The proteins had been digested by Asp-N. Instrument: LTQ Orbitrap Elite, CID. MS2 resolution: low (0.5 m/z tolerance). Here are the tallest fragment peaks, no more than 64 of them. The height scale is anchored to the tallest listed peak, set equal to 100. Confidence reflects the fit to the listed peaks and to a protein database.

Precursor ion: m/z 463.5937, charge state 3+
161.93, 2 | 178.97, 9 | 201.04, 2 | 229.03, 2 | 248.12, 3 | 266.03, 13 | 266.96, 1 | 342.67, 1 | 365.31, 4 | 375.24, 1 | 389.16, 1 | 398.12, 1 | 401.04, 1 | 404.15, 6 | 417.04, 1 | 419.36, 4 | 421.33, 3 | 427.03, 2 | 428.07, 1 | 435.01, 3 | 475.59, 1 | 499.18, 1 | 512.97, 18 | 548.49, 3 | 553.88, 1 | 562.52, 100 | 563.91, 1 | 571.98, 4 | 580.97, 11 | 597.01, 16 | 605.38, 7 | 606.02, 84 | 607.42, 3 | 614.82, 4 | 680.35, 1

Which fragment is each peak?
- 178.97: y1 +C[+57.0215]
- 266.03: y2 +S
- 365.31: y3 +V
- 580.97: y10^2+
- 435.01: b7^2+
- 512.97: b9^2+ +GV
- 562.52: b10^2+ +V
- 606.02: b11^2+ +S
- 248.12: y2-H2O
- 571.98: y10-H2O^2+
- 597.01: b11-H2O^2+

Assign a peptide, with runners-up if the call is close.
{"DLIRTLRGVVSC[+57.0215]": "almost certain, 99%"}

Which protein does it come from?
Homocitrate synthase, mitochondrial (lys4, Q9Y823), residues 208 to 219.

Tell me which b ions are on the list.
b7, b9, b10 and b11.

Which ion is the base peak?
The ion at m/z 562.52 is b10^2+, corresponding to the first 10 residues (DLIRTLRGVV), charge 2+.

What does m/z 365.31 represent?
Peak m/z 365.31 -> y3: the last 3 residues (VSC), charge 1+.